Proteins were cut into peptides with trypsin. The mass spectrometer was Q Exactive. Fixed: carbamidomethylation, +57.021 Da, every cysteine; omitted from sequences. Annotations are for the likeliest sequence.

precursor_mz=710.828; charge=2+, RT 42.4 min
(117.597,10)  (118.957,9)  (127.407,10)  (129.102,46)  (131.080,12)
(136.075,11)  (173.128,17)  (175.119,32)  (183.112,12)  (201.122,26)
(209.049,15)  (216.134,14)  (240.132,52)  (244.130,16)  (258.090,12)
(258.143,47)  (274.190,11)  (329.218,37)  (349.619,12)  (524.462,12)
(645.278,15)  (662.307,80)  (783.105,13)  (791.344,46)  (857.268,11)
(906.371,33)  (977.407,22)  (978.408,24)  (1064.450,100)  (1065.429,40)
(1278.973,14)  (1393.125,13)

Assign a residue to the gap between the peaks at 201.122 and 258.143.
The gap is 57.021, which matches glycine (G), residue mass 57.021.

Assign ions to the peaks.
y1 = 175.119; y2 = 274.190; y5 = 662.307; y6 = 791.344; y7 = 906.371; y8 = 977.407; y9 = 1064.450; b2 = 201.122; b3 = 258.143; y5-17 = 645.278; b2-18 = 183.112; b3-18 = 240.132; a2 = 173.128; internal SGV = 244.130; internal PC = 258.090; y8 13C = 978.408

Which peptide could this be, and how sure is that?
LSGVSADEPCMVR
Est. probability: 0.99

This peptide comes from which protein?
Squalene--hopene cyclase (shc, A0A0K2G895), residues 156 to 168.

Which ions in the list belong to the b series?
b2 and b3.